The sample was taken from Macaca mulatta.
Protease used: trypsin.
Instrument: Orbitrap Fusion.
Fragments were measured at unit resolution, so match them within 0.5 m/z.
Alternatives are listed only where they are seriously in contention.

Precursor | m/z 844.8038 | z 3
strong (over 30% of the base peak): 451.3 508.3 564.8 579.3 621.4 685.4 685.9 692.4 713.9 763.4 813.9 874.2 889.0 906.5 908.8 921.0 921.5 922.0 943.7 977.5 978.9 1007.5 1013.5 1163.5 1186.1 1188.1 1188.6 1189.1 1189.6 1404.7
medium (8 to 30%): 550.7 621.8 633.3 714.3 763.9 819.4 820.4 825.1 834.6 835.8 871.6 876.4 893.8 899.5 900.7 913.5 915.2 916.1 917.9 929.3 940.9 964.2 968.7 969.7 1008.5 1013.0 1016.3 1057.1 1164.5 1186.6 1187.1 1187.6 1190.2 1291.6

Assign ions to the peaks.
508.3 [b3(2+)] | 564.8 [b4(2+)] | 621.4 [b5(2+)] | 633.3 [y6] | 685.4 [b6(2+)] | 713.9 [b7(2+)] | 763.4 [b8(2+)] | 813.9 [b9(2+)] | 819.4 [y7] | 834.6 [b2-18] | 906.5 [y8] | 978.9 [b12(2+)] | 1007.5 [y9] | 1008.5 [y9 isotope] | 1057.1 [y16(2+)] | 1163.5 [y11] | 1164.5 [y11 isotope] | 1291.6 [y12] | 1404.7 [y13]

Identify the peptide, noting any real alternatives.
{"(tmtpro)-DK(tmtpro)YILQGVTSWGLGC(cam)AR": 0.99}

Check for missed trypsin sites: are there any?
1 altogether: after K2.

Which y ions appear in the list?
y6, y7, y8, y9, y11, y12, y13 and y16.

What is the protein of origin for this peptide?
Plasminogen (PLG, P12545), residues 770 to 786.